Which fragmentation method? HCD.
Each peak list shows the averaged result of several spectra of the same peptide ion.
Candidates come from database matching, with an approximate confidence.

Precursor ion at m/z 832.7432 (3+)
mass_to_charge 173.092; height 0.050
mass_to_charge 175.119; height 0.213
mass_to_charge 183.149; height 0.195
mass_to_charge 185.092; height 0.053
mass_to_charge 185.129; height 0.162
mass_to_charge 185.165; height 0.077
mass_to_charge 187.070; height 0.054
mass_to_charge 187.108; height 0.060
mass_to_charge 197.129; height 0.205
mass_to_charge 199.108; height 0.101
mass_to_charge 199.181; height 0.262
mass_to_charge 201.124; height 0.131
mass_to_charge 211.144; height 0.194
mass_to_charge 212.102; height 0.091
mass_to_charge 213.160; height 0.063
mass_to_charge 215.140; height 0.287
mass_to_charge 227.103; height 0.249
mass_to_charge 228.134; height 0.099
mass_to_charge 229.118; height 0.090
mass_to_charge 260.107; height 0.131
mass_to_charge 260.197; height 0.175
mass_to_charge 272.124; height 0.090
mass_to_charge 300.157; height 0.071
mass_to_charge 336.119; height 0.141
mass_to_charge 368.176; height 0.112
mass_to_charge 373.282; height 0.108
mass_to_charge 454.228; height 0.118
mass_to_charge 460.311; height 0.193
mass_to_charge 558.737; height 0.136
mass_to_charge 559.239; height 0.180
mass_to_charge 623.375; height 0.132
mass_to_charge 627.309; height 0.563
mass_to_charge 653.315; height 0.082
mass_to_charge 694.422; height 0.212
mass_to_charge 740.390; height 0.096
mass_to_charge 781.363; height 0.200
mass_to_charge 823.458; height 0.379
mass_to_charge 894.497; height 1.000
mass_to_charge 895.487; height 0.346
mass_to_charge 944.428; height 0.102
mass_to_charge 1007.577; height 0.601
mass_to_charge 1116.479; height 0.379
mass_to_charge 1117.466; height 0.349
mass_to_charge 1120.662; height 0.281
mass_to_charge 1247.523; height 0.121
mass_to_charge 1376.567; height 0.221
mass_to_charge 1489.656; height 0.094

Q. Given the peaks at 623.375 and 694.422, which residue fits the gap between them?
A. Difference 71.047, in line with alanine (A) (residue mass 71.037).

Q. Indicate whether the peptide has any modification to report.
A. Yes, the following: deamidation on Q12.

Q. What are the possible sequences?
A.
1. MVHNGIEYGDMQ[Deamidated]LIAEAYSLLK [confident, 98%]

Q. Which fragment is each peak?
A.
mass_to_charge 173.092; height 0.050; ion none
mass_to_charge 175.119; height 0.213; ion none
mass_to_charge 183.149; height 0.195; ion none
mass_to_charge 185.092; height 0.053; ion none
mass_to_charge 185.129; height 0.162; ion internal-IA
mass_to_charge 185.165; height 0.077; ion none
mass_to_charge 187.070; height 0.054; ion none
mass_to_charge 187.108; height 0.060; ion none
mass_to_charge 197.129; height 0.205; ion none
mass_to_charge 199.108; height 0.101; ion none
mass_to_charge 199.181; height 0.262; ion none
mass_to_charge 201.124; height 0.131; ion internal-SL
mass_to_charge 211.144; height 0.194; ion none
mass_to_charge 212.102; height 0.091; ion none
mass_to_charge 213.160; height 0.063; ion none
mass_to_charge 215.140; height 0.287; ion none
mass_to_charge 227.103; height 0.249; ion none
mass_to_charge 228.134; height 0.099; ion none
mass_to_charge 229.118; height 0.090; ion none
mass_to_charge 260.107; height 0.131; ion none
mass_to_charge 260.197; height 0.175; ion y2
mass_to_charge 272.124; height 0.090; ion internal-AEA
mass_to_charge 300.157; height 0.071; ion internal-GIE
mass_to_charge 336.119; height 0.141; ion internal-YGD
mass_to_charge 368.176; height 0.112; ion b3
mass_to_charge 373.282; height 0.108; ion y3
mass_to_charge 454.228; height 0.118; ion none
mass_to_charge 460.311; height 0.193; ion y4
mass_to_charge 558.737; height 0.136; ion b10^2
mass_to_charge 559.239; height 0.180; ion b10^2 iso1
mass_to_charge 623.375; height 0.132; ion y5
mass_to_charge 627.309; height 0.563; ion none
mass_to_charge 653.315; height 0.082; ion none
mass_to_charge 694.422; height 0.212; ion y6
mass_to_charge 740.390; height 0.096; ion none
mass_to_charge 781.363; height 0.200; ion b7
mass_to_charge 823.458; height 0.379; ion y7
mass_to_charge 894.497; height 1.000; ion y8
mass_to_charge 895.487; height 0.346; ion y8 iso1
mass_to_charge 944.428; height 0.102; ion b8
mass_to_charge 1007.577; height 0.601; ion y9
mass_to_charge 1116.479; height 0.379; ion b10
mass_to_charge 1117.466; height 0.349; ion b10 iso1
mass_to_charge 1120.662; height 0.281; ion y10
mass_to_charge 1247.523; height 0.121; ion b11
mass_to_charge 1376.567; height 0.221; ion b12
mass_to_charge 1489.656; height 0.094; ion b13